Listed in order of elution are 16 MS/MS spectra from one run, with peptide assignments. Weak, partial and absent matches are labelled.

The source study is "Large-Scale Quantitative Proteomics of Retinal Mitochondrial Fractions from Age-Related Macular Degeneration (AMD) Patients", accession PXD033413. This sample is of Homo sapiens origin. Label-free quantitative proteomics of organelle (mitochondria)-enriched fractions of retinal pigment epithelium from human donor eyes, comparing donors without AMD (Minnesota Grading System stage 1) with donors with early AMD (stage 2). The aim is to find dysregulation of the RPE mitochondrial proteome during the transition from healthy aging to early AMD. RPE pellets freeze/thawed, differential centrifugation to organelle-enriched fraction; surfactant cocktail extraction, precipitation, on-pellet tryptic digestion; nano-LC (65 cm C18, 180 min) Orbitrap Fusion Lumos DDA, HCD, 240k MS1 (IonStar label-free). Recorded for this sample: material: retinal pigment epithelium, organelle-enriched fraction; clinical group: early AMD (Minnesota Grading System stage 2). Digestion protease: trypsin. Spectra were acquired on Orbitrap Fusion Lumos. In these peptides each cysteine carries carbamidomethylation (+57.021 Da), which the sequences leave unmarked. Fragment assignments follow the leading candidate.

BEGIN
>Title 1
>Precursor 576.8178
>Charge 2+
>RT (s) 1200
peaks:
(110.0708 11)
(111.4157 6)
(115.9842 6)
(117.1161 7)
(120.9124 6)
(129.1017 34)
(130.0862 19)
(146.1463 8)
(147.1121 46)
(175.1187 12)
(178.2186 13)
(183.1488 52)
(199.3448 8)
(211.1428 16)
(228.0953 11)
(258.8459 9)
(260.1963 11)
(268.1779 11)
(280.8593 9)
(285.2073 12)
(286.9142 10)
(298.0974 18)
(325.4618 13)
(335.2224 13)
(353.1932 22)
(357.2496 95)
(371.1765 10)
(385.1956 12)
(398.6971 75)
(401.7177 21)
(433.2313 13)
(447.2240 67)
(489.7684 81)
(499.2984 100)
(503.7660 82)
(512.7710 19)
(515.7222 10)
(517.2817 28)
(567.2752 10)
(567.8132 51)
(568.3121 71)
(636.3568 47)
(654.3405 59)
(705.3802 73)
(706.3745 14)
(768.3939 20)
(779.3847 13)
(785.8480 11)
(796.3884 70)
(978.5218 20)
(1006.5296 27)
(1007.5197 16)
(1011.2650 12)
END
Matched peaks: imm. H = 110.0708, y1-H2O = 129.1017, y1-NH3 = 130.0862, y1 = 147.1121, internal-PI-CO = 183.1488, internal-PI = 211.1428, y2 = 260.1963, b2-NH3 = 268.1779, internal-HC = 298.0974, y3 = 357.2496, internal-CPI = 371.1765, b6++ = 398.6971, b7++ = 447.2240, b4 = 499.2984, b8++ = 503.7660, y8++ = 512.7710, y4 = 517.2817, precursor-H2O++ = 567.8132, precursor-H2O++ M+1 = 568.3121, b5 = 636.3568, y5 = 654.3405, a6 = 768.3939, b6 = 796.3884, b8 = 1006.5296
Peptide: KRVDHCPIK (confidence 0.99)

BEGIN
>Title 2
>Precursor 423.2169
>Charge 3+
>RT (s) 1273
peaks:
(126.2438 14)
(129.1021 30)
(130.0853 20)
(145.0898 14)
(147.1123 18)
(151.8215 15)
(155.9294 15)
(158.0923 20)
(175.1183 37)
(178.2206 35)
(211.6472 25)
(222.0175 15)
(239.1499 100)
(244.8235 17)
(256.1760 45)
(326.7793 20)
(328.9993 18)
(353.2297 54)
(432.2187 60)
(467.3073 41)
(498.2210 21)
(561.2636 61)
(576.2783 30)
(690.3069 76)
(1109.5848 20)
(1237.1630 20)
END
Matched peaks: y1-NH3 = 158.0923, y1 = 175.1183, b2-NH3 = 239.1499, b2 = 256.1760, b3 = 353.2297, y3 = 432.2187, y8-NH3++ = 498.2210, y4 = 561.2636, y9-NH3++ = 576.2783, y5 = 690.3069
Peptide: VRPPQEEQER (confidence 0.99)

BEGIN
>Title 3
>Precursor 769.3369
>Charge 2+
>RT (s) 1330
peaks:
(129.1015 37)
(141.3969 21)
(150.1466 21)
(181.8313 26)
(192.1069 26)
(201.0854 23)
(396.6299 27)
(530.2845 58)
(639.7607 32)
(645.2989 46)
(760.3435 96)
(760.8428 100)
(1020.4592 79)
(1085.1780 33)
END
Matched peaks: y4 = 530.2845, y5 = 645.2989, precursor-H2O++ = 760.3435, precursor-H2O++ M+1 = 760.8428, y8 = 1020.4592
Peptide: ETTGESCKDHFAR (confidence 0.90)

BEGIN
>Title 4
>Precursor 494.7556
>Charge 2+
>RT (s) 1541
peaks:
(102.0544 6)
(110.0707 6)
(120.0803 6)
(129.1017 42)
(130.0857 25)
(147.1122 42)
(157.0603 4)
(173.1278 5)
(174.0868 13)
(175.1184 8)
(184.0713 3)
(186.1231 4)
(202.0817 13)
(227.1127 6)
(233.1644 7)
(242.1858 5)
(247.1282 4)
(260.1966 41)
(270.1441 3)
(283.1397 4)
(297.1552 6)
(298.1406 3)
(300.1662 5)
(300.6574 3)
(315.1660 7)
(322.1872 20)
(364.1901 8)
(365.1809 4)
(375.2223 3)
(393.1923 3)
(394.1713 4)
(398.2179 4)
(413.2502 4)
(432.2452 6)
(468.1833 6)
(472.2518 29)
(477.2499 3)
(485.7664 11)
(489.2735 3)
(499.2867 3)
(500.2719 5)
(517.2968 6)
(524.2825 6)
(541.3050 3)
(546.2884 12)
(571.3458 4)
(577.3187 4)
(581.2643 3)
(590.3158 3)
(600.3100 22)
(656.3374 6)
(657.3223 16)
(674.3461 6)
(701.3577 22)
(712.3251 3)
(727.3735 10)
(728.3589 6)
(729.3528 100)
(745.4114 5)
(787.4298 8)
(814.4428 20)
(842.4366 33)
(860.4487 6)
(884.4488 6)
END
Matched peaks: a2 = 174.0868, b2-H2O = 184.0713, b2 = 202.0817, y2 = 247.1282, b3-H2O = 297.1552, b3-NH3 = 298.1406, b3 = 315.1660, y3 = 375.2223, y4 = 432.2452, y5 = 546.2884, y6-H2O = 656.3374, y6-NH3 = 657.3223, y6 = 674.3461, y7 = 787.4298
Peptide: NSLQNGKLD (confidence 0.90)
Probable co-eluting peptide: SRLDQELK (2+, m/z 494.77): y1 = 147.1122, y2 = 260.1966, b4 = 472.2518, y4 = 517.2968, b5 = 600.3100, b6 = 729.3528, y6 = 745.4114, b7 = 842.4366

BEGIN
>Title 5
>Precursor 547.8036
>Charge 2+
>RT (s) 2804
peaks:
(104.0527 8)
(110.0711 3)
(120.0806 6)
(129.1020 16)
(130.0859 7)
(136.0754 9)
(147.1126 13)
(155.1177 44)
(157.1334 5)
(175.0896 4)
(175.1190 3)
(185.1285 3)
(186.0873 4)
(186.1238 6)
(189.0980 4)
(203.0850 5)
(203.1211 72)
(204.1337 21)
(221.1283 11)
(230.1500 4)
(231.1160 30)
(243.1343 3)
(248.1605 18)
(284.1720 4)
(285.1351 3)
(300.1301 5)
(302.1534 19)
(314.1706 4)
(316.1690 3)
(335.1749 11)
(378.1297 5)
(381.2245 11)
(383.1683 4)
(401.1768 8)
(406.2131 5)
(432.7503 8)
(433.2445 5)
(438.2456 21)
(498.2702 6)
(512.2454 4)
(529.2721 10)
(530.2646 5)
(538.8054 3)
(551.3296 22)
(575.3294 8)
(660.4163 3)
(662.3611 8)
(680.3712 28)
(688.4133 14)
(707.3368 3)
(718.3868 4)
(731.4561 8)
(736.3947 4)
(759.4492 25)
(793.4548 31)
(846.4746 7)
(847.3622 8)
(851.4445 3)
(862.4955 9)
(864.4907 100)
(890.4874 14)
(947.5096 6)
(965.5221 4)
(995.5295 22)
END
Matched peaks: imm. M = 104.0527, imm. H = 110.0711, y1-H2O = 129.1020, y1-NH3 = 130.0859, y1 = 147.1126, internal-AL-CO = 157.1334, internal-MA-CO = 175.0896, internal-AL = 185.1285, internal-MA = 203.0850, a2 = 203.1211, b2 = 231.1160, internal-LE = 243.1343, y2 = 284.1720, b3 = 302.1534, internal-ALE = 314.1706, internal-MAL = 316.1690, y3 = 381.2245, y8++ = 432.7503, y4 = 438.2456, y9++ = 498.2702, y5 = 551.3296, y6-H2O = 662.3611, y6 = 680.3712, y7 = 793.4548, y8-H2O = 846.4746, y8 = 864.4907, y9 = 995.5295
Peptide: VMALELGPHK (confidence 0.99)

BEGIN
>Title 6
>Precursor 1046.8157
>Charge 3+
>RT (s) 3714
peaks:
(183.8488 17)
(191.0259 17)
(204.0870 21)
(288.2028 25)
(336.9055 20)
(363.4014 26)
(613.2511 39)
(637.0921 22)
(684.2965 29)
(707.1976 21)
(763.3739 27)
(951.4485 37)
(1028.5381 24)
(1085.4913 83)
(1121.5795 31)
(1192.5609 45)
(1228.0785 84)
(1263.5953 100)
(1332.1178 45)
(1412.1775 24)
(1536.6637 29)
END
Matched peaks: b6 = 613.2511, b7 = 684.2965, b10-H2O = 951.4485, y19++ = 1085.4913, y21++ = 1192.5609, y22++ = 1228.0785, y23++ = 1263.5953, y24++ = 1332.1178, y13 = 1536.6637
Peptide: STESAHAATLPPRGPEPSAQEQMEGMLCR (confidence 0.60); or something else (confidence 0.40)

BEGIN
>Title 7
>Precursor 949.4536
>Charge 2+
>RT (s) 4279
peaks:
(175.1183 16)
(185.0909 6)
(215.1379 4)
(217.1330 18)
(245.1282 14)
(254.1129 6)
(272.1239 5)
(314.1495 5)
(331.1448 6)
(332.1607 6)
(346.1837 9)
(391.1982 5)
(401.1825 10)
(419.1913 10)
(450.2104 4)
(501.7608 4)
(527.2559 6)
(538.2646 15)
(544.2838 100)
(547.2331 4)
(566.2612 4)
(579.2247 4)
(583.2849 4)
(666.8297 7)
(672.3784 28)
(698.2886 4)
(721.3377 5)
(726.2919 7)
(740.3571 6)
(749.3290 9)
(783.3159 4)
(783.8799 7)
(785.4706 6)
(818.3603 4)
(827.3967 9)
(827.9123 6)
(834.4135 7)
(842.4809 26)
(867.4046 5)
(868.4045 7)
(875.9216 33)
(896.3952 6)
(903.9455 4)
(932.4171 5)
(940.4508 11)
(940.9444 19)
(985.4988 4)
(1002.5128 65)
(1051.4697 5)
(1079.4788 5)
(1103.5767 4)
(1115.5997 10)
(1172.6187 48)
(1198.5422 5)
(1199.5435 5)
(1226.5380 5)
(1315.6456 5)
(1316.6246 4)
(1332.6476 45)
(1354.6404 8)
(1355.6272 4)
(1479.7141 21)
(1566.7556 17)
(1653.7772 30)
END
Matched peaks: y1 = 175.1183, internal-PS = 185.0909, a2 = 217.1330, b2 = 245.1282, internal-PSS-H2O = 254.1129, internal-PSS = 272.1239, b3-H2O = 314.1495, internal-CGI = 331.1448, b3 = 332.1607, y3 = 346.1837, a4 = 391.1982, b4-H2O = 401.1825, b4 = 419.1913, y9++ = 501.7608, y5-NH3 = 527.2559, a5 = 538.2646, y5 = 544.2838, b5 = 566.2612, internal-PSSFC = 579.2247, y12++ = 666.8297, y6 = 672.3784, b6 = 726.2919, y13++ = 740.3571, b7 = 783.3159, y14++ = 783.8799, y7 = 785.4706, y15++ = 827.3967, y8 = 842.4809, y16-NH3++ = 867.4046, a8 = 868.4045, y16++ = 875.9216, b8 = 896.3952, precursor-H2O++ = 940.4508, precursor-NH3++ = 940.9444, y9-NH3 = 985.4988, y9 = 1002.5128, y10 = 1115.5997, y11 = 1172.6187, a11 = 1198.5422, a11 M+1 = 1199.5435, b11 = 1226.5380, y12 = 1332.6476, b12 = 1354.6404, y13 = 1479.7141, y14 = 1566.7556, y15 = 1653.7772
Peptide: FPSSFCGICGLKPTGNR (confidence 0.99)

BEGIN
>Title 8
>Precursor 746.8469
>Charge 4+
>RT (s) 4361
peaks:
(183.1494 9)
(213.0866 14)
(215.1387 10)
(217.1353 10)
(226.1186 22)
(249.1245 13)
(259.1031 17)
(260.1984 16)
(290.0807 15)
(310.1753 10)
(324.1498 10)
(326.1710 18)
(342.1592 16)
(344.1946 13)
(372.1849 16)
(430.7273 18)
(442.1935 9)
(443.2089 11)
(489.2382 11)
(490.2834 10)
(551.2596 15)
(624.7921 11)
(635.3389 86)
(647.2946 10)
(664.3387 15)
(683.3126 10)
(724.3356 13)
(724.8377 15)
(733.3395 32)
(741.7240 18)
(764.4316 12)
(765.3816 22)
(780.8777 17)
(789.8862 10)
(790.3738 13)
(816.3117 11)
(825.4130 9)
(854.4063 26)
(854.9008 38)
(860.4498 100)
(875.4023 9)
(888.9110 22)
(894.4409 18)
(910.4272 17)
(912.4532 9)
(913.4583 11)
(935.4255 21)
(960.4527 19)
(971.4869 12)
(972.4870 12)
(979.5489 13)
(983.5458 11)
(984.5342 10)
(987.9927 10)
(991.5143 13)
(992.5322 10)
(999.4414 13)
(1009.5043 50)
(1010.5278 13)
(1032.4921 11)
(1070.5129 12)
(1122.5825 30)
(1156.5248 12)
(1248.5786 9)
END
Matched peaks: y2 = 310.1753, b3-H2O = 324.1498, internal-PDL = 326.1710, b3 = 342.1592, y7++ = 430.7273, b4 = 443.2089, y5 = 635.3389, b12++ = 647.2946, b14-H2O++ = 724.3356, b14-H2O++ M+1 = 724.8377, b14++ = 733.3395, b15-H2O++ = 780.8777, b15++ = 789.8862, b7 = 816.3117, b16++ = 854.4063, b16++ M+1 = 854.9008, y7 = 860.4498, y16++ = 971.4869, b11 = 1156.5248
Peptide: GFHTEEDIGGLHATIECEQPQPDLYK (confidence 0.90)
Probable co-eluting peptide: SGNIINMSSVASSVK (2+, m/z 747.38): b3 = 259.1031, b4 = 372.1849, y11 = 1122.5825, b13 = 1248.5786

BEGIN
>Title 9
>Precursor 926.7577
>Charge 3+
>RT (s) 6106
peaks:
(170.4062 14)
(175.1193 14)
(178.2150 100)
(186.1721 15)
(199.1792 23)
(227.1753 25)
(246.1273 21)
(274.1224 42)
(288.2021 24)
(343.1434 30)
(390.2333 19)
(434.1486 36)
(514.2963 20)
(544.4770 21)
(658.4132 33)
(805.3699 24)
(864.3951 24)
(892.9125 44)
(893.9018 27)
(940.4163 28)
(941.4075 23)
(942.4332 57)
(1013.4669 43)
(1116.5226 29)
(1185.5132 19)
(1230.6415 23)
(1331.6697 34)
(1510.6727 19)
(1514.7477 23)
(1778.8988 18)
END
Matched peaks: y1 = 175.1193, a2 = 246.1273, b2 = 274.1224, y2 = 288.2021, b3 = 434.1486, y4 = 514.2963, y6 = 805.3699, y15++ = 864.3951, y16++ = 892.9125, y7 = 942.4332, y8 = 1013.4669, y21++ = 1116.5226
Peptide: ICCIGAGYVGGPTCSVIAHMCPEIR (confidence 0.90)

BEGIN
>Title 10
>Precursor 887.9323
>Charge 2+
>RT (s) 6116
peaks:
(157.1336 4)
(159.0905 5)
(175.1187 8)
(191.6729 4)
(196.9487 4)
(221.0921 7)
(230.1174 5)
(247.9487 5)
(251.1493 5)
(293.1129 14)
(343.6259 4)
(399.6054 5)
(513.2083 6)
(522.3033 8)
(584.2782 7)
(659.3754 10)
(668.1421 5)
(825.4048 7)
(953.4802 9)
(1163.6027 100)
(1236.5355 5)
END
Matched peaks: y1 = 175.1187, internal-YG = 221.0921, b2 = 293.1129, y4 = 522.3033, y7 = 825.4048, y10 = 1163.6027, b11-NH3 = 1236.5355
Peptide: YEYGVPLQTSDSFLR (confidence 0.90)

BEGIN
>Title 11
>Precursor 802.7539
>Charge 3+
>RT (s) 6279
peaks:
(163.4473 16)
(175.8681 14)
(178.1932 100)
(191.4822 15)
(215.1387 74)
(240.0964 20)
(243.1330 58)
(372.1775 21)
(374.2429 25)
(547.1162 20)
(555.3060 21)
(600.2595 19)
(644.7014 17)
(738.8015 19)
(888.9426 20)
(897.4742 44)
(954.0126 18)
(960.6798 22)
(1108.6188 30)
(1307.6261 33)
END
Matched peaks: a2 = 215.1387, b2 = 243.1330, b3 = 372.1775, y3 = 374.2429, y15-NH3++ = 888.9426, y15++ = 897.4742, y16++ = 954.0126, y9 = 1108.6188
Peptide: LEEQLNDLTELHQNEILNLK (confidence 0.90)

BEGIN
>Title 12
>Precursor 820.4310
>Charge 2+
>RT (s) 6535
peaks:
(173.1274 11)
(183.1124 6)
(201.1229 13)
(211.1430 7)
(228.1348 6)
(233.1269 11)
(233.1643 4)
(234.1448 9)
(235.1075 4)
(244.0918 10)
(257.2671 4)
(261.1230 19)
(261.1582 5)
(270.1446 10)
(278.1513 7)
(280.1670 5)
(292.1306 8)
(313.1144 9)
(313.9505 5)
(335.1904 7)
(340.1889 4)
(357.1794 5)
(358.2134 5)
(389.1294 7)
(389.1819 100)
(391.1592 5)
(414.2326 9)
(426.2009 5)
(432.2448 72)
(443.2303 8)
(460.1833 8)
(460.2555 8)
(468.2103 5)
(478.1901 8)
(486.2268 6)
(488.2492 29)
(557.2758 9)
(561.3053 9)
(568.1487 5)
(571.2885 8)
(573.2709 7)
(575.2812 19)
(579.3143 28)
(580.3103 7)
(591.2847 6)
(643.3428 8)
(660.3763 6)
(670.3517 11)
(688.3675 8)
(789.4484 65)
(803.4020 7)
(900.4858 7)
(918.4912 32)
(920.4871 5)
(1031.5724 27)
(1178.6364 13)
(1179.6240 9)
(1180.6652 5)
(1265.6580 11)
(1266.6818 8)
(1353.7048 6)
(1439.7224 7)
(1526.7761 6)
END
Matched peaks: a2 = 173.1274, b2-H2O = 183.1124, b2 = 201.1229, internal-PI = 211.1430, internal-FI-CO = 233.1643, y2 = 234.1448, internal-SF = 235.1075, internal-FI = 261.1582, b3-H2O = 270.1446, y3 = 335.1904, b4-H2O = 357.1794, internal-PIF = 358.2134, y4-H2O = 414.2326, y4 = 432.2448, y5-H2O = 561.3053, y5 = 579.3143, b6-H2O = 591.2847, internal-PIFPTS = 643.3428, y7 = 789.4484, y8-H2O = 900.4858, y8 = 918.4912, y9 = 1031.5724, y10 = 1178.6364, y11 = 1265.6580, y13 = 1439.7224, y14 = 1526.7761
Peptide: ISSSSFIEPIFPTSK (confidence 0.99)

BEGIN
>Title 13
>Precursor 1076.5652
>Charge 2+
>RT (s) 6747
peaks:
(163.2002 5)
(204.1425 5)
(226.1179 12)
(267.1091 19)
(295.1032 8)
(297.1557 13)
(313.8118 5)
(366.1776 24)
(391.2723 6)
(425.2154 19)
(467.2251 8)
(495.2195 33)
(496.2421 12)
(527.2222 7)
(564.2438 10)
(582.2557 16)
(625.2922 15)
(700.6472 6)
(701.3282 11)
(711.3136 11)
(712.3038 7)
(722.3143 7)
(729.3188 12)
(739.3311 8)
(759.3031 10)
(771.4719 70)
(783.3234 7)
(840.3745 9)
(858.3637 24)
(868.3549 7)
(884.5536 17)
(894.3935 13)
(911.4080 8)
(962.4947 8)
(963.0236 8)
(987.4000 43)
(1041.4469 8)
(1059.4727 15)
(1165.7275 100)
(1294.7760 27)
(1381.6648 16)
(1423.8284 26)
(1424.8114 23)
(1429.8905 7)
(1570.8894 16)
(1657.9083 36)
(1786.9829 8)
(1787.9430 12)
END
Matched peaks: internal-EH = 267.1091, b3 = 366.1776, a4 = 467.2251, b4 = 495.2195, b5-H2O = 564.2438, b5 = 582.2557, a6 = 701.3282, b6-H2O = 711.3136, b6 = 729.3188, y7 = 771.4719, b7 = 858.3637, y8 = 884.5536, y17++ = 962.4947, b8 = 987.4000, y11 = 1165.7275, y12 = 1294.7760, b12 = 1381.6648, y13 = 1423.8284, y14 = 1570.8894, y15 = 1657.9083, y16 = 1786.9829
Peptide: VEHESFEEPALIPVTLSVR (confidence 0.99)

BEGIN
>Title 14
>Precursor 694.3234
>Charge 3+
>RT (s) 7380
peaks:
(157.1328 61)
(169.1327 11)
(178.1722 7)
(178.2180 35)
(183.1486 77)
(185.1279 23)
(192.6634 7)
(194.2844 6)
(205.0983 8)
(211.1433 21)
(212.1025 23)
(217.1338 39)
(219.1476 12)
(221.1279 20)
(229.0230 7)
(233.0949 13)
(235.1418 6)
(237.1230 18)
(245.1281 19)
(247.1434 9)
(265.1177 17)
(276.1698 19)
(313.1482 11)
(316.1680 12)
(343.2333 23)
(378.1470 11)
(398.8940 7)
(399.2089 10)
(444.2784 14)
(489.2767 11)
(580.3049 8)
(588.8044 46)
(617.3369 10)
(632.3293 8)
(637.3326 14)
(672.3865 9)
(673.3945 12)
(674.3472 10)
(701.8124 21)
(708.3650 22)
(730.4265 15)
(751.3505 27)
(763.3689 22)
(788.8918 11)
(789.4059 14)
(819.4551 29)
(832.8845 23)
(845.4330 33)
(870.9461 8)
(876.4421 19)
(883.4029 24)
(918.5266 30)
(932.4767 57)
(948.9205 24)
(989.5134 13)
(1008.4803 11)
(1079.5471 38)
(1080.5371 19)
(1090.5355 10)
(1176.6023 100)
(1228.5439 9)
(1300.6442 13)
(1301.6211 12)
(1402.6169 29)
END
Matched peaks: a2 = 157.1328, b2 = 185.1279, b3 = 316.1680, b4-H2O = 399.2089, y12++ = 701.8124, y13++ = 751.3505, y14++ = 832.8845, y15++ = 883.4029, y16++ = 948.9205, y12 = 1402.6169
Peptide: AIMTYVSCYYHAFAGAQK (confidence 0.90)
Probable co-eluting peptide: FKPSYVHSFGLTPNYIVFVETPVK (4+, m/z 693.12): b2 = 276.1698, y3 = 343.2333, y4 = 444.2784, y6 = 672.3865, y7 = 819.4551, y8 = 918.5266

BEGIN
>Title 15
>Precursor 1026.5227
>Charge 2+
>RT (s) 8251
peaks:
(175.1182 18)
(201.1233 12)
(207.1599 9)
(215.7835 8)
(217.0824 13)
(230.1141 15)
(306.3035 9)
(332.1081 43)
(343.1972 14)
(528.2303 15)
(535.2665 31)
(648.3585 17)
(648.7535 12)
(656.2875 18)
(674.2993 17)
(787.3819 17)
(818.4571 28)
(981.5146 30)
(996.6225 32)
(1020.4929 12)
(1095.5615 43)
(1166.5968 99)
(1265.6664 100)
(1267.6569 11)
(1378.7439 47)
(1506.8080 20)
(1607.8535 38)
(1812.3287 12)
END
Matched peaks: y1 = 175.1182, internal-VT = 201.1233, b2 = 217.0824, internal-TQ = 230.1141, b3 = 332.1081, internal-ITQ = 343.1972, b5-H2O = 528.2303, y4 = 535.2665, b6-H2O = 656.2875, b6 = 674.2993, b7 = 787.3819, y7 = 818.4571, y8 = 981.5146, y9 = 1095.5615, y10 = 1166.5968, y11 = 1265.6664, y12 = 1378.7439, y13 = 1506.8080, y14 = 1607.8535
Peptide: SEDITQIVANYGLICVTR (confidence 0.99)

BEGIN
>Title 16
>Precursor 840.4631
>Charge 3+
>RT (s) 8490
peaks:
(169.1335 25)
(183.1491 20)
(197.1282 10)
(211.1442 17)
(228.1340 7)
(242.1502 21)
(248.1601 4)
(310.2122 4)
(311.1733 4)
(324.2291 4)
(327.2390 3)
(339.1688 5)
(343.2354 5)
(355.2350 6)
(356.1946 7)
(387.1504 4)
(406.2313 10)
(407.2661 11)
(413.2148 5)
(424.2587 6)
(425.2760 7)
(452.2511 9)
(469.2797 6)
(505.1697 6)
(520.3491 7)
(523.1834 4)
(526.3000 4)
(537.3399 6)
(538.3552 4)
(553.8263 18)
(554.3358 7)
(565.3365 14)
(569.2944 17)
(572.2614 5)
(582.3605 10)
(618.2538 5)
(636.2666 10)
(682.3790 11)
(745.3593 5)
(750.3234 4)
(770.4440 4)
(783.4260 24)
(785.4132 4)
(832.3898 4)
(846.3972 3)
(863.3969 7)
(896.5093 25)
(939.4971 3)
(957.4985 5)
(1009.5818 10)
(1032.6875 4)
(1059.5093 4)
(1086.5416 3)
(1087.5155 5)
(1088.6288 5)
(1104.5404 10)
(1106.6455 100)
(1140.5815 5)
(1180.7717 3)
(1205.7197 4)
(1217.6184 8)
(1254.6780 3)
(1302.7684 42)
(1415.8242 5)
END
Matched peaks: internal-PV-CO = 169.1335, internal-LP-CO = 183.1491, internal-PV = 197.1282, internal-LP = 211.1442, internal-LN = 228.1340, b3 = 242.1502, y2 = 248.1601, internal-LPV = 310.2122, internal-PLL = 324.2291, a4 = 327.2390, b4 = 355.2350, y4 = 406.2313, internal-LPVP = 407.2661, internal-PLLT = 425.2760, b5-NH3 = 452.2511, b5 = 469.2797, internal-PVPLL = 520.3491, y10++ = 553.8263, b6-NH3 = 565.3365, y5 = 569.2944, b6 = 582.3605, y6 = 682.3790, y7 = 783.4260, y8 = 896.5093, b11-H2O = 939.4971, b11 = 957.4985, y9 = 1009.5818, b12-NH3 = 1087.5155, y10-H2O = 1088.6288, b12 = 1104.5404, y10 = 1106.6455, y11 = 1205.7197, b13 = 1217.6184, y12 = 1302.7684
Peptide: GAILNISSGSGM(+15.99)LPVPLLTIYSATK (confidence 0.99)